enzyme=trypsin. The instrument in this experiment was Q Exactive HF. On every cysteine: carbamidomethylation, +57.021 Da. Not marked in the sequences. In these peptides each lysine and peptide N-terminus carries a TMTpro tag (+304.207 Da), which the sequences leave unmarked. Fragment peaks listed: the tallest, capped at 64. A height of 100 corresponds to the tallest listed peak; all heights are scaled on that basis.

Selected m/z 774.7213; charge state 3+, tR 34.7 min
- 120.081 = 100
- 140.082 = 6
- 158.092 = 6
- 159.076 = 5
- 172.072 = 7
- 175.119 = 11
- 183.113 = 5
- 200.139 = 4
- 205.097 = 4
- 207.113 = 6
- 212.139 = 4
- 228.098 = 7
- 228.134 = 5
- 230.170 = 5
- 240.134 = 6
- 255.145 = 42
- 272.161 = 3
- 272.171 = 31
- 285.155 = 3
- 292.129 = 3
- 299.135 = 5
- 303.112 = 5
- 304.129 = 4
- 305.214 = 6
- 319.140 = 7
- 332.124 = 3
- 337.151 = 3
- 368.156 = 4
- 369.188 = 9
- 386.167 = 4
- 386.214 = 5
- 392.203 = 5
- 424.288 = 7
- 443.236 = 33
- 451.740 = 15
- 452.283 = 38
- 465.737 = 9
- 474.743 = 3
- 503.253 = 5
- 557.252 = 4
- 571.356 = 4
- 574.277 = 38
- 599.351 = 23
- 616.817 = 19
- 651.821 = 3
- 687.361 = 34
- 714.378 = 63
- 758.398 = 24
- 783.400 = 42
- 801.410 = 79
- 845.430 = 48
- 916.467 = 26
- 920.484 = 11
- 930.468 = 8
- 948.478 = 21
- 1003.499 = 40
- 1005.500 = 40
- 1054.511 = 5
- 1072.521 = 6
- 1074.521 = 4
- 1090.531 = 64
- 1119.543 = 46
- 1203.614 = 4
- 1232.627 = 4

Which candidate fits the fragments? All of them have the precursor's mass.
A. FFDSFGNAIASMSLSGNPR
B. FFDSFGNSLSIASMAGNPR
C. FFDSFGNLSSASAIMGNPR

FFDSFGNLSSASAIMGNPR (C).

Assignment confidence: very strong
Labelled peaks: immonium F (120.081), b4 (801.410), y11 (1090.531), b3 (714.378), y8 (845.430), b7 (1119.543), y2-NH3 (255.145), b4-H2O (783.400), b6 (1005.500), y10 (1003.499), y5 (574.277), b1 (452.283), y6 (687.361), y4 (443.236), y2 (272.171), y9 (916.467), y7 (758.398), b2 (599.351), b5 (948.478), y1 (175.119), a5 (920.484), y3-NH3 (369.188), b5-H2O (930.468), a1 (424.288), int. FGN (319.140), int. GN (172.072), intact tag (305.214), y11-H2O (1072.521), y1-NH3 (158.092), int. SA (159.076), int. NL (228.134), int. MGN (303.112), y3 (386.214), b8 (1232.627), y12 (1203.614), y5-NH3 (557.252), a2 (571.356), int. FG (205.097), int. NL-CO (200.139), int. SAI (272.161), int. SFG (292.129), int. GNL (285.155)